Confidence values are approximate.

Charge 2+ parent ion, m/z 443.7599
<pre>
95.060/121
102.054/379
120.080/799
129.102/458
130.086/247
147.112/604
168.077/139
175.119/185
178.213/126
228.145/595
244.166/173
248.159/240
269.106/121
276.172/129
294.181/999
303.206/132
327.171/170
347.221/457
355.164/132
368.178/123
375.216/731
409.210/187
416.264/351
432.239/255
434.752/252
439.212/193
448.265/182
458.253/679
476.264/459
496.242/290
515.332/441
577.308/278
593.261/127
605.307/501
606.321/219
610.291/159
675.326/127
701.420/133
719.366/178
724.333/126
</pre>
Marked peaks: {"168.077": "b2-18", "175.119": "y1", "228.145": "y2-18", "355.164": "b4-17", "416.264": "y4", "434.752": "precursor-18^2+", "515.332": "y5", "701.420": "y7"}
Likeliest peptide: QGSVVAVAR
Conf.: 90%
PTMs: none
Chemical formula: C37H67N13O12
Calculated monoisotopic mass: 885.5032 Da
Precursor mass error: +2.3 ppm
Bond coverage: 4 of 8
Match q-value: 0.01
Measured neutral mass: 885.505 Da

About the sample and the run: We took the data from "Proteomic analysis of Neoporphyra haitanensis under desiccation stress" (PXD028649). Sample organism: Pyropia haitanensis. Sample conditions: material: thalli; treatment: desiccation to 5% relative water content. Cleaved with trypsin. Precursors were fragmented using HCD; instrument: Orbitrap Fusion Lumos.